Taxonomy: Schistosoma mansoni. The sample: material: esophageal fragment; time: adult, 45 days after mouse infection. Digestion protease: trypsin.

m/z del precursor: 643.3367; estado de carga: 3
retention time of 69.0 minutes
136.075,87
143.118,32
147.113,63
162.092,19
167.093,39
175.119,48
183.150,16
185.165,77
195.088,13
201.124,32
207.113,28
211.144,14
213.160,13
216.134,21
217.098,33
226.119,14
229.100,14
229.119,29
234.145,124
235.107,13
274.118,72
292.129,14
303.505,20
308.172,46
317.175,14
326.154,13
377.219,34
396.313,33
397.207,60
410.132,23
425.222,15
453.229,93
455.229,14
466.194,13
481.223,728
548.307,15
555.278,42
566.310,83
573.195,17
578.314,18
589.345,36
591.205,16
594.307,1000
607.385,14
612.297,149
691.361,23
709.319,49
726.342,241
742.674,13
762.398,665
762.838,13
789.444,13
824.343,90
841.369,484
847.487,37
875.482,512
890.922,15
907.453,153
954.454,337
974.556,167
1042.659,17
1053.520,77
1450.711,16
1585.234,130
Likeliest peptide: [Acetyl]-MIGHLPAIVIDNGTGYSK (almost certain, 99%)
Elemental formula: C86H138N22O26S
Monoisotopic mass: 1926.9873 Da
Share of listed intensity explained: 85%
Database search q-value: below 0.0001
Protein's organism: Schistosoma mansoni
Observed mass: 1926.988 Da
Residues the ladder does not order: M1-H4, T14-G15
Annotation: 136.08 is immonium Y, 147.11 is y1, 167.09 is internal GH-CO, 183.15 is internal LP-CO, 185.17 is internal IV-CO, 195.09 is internal GH, 201.12 is internal ID-CO, 211.14 is internal LP, 213.16 is internal IV, 216.13 is y2-H2O, 229.12 is internal ID, 234.15 is y2, 308.17 is internal IGH, 326.15 is b3-H2O, 397.21 is y3, 453.23 is a4, 481.22 is b4, 555.28 is y5, 566.31 is a5, 594.31 is b5, 612.30 is y6, 691.36 is b6, 709.32 is y7-NH3, 726.34 is y7, 762.40 is b7, 824.34 is y8-NH3, 841.37 is y8, 847.49 is a8, 875.48 is b8, 954.45 is y9, 974.56 is b9, 1053.52 is y10